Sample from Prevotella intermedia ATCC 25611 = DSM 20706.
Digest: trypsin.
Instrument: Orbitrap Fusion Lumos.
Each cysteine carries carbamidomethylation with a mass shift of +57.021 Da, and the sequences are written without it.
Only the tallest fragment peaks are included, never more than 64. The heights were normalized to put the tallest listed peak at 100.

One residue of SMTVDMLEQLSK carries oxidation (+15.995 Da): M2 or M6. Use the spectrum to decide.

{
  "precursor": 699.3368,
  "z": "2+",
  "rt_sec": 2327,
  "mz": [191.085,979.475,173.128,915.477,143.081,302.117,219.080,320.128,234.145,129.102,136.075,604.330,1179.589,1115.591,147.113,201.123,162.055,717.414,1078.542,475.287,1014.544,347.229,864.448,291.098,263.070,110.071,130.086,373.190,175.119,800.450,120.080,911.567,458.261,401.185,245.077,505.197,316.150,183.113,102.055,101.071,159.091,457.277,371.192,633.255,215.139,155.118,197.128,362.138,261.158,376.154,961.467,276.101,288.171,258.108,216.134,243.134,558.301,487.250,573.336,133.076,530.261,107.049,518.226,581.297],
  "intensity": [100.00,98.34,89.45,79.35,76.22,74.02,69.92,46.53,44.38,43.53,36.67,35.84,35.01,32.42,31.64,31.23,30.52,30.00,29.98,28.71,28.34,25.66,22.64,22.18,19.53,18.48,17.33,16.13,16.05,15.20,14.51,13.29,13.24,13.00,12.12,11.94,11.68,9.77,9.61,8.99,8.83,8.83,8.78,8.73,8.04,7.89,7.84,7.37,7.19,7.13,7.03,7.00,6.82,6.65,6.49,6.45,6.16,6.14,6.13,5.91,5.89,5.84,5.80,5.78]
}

M6 bears the modification, and the peptide is SMTVDM[Oxidation]LEQLSK. With the modification on M6 there is a fit to b2 at 219.080, b3 at 320.128 and y8 at 979.475; with it on M2 there is not.

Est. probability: 0.99
Peak labels:
- 191.085: a2
- 979.475: y8
- 173.128: TV-CO internal
- 915.477: y8-CH4SO
- 302.117: b3-H2O
- 219.080: b2
- 320.128: b3
- 234.145: y2
- 129.102: y1-H2O
- 604.330: y5
- 1179.589: y10
- 1115.591: y10-CH4SO
- 147.113: y1
- 201.123: TV internal
- 717.414: y6
- 1078.542: y9
- 475.287: y4
- 1014.544: y9-CH4SO
- 347.229: y3
- 864.448: y7
- 263.070: DM[Oxidation] internal
- 130.086: y1-NH3
- 800.450: y7-CH4SO
- 458.261: y4-NH3
- 401.185: b4-H2O
- 505.197: DM[Oxidation]LE internal
- 316.150: TVD internal
- 183.113: TV-H2O internal
- 102.055: E immonium
- 101.071: Q immonium
- 457.277: y4-H2O
- 371.192: LEQ internal
- 215.139: LE-CO internal
- 362.138: VDM[Oxidation] internal
- 376.154: DM[Oxidation]L internal
- 961.467: y8-H2O
- 258.108: EQ internal
- 216.134: y2-H2O
- 243.134: LE internal
- 518.226: M[Oxidation]LEQ internal
- 581.297: y10-H2O++